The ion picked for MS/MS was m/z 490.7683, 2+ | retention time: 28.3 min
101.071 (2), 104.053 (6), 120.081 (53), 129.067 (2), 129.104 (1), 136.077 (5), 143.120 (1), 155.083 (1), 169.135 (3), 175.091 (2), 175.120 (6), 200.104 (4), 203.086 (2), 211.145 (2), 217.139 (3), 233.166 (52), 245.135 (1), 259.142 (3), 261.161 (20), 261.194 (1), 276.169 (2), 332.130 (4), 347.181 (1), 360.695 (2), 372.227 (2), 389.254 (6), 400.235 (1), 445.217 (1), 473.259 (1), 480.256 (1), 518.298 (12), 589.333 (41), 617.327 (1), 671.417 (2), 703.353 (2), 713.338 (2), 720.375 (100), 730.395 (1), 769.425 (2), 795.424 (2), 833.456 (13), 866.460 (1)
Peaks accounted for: y1 175.120; y2 276.169; y3 389.254; y4 518.298; y5 589.333; y6 720.375; y6(2+) 360.695; y7 833.456; b2 261.161; y2-17 259.142; y3-17 372.227; y6-17 703.353; a2 233.166; int MA-28 175.091; int MA 203.086; int LM-28 217.139; int LM 245.135; int MAE 332.130; int LMAE 445.217; imm. M 104.053; imm. F 120.081
Shortlist:
* FLMAELTR: 0.99
Modifications: none
Monoisotopic mass: 979.5161 Da
Error: +6.1 ppm
Share of listed intensity explained: 90%
Bond coverage: 7 of 7
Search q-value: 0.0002
Protein match: Cystathionine beta-lyase (C3Y92_16230, A0A4P6HPS0)
Location: 110-117
Neutral mass: 979.522 Da

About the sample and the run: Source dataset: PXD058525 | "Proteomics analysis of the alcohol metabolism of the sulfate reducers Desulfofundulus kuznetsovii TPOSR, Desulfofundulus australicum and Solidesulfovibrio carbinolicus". Sample conditions: material: cells; genotype: wild type; treatment: electron donor: ethanol; dose: 20 mM; medium: sulfate basal medium with cobalt and vitamin B12; time: mid-exponential phase. Protein digestion was performed with trypsin. Instrument: Orbitrap Exploris 480 (fragmentation by HCD).